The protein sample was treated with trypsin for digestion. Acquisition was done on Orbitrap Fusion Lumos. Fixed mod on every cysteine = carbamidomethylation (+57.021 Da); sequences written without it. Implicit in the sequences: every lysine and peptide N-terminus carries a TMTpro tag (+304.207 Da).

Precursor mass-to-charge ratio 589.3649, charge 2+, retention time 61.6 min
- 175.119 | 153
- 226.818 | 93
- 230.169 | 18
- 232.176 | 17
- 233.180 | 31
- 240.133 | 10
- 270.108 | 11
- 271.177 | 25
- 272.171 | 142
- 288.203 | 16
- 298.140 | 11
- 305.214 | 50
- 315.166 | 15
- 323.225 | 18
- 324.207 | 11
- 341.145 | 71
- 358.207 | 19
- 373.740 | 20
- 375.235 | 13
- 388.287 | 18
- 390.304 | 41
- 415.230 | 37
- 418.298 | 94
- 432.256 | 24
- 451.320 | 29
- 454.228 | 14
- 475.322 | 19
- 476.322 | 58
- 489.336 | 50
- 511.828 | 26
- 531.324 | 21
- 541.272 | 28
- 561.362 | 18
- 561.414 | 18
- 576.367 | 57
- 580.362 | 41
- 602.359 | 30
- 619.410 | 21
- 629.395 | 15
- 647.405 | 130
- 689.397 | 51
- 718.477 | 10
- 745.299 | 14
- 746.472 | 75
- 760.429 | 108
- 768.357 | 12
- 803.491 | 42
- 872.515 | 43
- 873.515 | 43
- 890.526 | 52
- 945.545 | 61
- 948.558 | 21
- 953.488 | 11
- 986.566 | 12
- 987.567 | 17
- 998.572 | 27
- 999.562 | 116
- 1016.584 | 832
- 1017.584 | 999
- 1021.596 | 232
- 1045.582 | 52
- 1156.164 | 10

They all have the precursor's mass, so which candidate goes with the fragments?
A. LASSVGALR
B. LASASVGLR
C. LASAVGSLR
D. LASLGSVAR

C, LASAVGSLR. b and y ions matched in the spectrum: 9 for A, 11 for B, 15 for C and 9 for D.

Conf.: 0.99
Fragment annotation: 175.119 y1; 288.203 y2; 375.235 y3; 432.256 y4; 531.324 y5; 602.359 y6; 689.397 y7; 760.429 y8; 418.298 b1; 489.336 b2; 576.367 b3; 647.405 b4; 746.472 b5; 803.491 b6; 890.526 b7; 271.177 y2-NH3; 358.207 y3-NH3; 415.230 y4-NH3; 629.395 b4-H2O; 872.515 b7-H2O; 390.304 a1; 619.410 a4; 718.477 a5; 580.362 parent-H2O++; 315.166 internal SAVG; 305.214 tag ion; 873.515 b7-H2O 13C